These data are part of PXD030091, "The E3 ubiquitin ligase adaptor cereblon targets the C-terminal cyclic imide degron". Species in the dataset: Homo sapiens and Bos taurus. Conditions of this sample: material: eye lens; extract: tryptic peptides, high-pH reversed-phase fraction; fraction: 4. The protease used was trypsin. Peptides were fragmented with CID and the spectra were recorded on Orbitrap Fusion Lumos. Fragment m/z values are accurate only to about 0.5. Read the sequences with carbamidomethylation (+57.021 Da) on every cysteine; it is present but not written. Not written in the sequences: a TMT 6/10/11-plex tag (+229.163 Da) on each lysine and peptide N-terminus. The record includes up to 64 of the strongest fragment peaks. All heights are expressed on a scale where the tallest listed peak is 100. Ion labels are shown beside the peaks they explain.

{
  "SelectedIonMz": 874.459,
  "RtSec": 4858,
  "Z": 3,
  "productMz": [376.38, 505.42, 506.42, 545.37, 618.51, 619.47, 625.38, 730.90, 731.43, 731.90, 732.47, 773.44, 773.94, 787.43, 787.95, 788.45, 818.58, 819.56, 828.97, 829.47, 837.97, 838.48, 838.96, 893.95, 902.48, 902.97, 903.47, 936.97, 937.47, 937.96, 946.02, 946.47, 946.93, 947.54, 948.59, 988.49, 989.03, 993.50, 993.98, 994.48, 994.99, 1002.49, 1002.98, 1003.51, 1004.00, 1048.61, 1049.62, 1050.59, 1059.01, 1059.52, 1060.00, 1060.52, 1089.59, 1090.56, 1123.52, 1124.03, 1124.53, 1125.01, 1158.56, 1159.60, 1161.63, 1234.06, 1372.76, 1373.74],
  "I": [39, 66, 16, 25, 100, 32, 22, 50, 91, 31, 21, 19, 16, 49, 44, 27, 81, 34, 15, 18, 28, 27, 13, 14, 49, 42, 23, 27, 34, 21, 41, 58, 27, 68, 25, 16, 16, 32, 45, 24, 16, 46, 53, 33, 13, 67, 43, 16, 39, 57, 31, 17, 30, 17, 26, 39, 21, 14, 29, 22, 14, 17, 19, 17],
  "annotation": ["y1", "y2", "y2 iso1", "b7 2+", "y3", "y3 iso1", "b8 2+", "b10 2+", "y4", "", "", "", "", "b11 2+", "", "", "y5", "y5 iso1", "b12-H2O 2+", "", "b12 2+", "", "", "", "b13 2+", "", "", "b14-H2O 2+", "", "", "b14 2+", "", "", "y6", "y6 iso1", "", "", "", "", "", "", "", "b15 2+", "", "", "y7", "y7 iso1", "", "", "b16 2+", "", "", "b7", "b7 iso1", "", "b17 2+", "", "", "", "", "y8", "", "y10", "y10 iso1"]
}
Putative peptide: RCELTAECPNLTESLLEK
Conf.: high
Molecular formula: C105[13C]8H191N27[15N]2O37S2 | Matched intensity: 57% | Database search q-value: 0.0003 | From protein: Beta-crystallin B3 (CRYBB3, P19141) | Position in protein: 38-55 | Species: Bos taurus | Precursor neutral mass: 2620.355 Da | Order taken from the database: R1-E7, P9-N10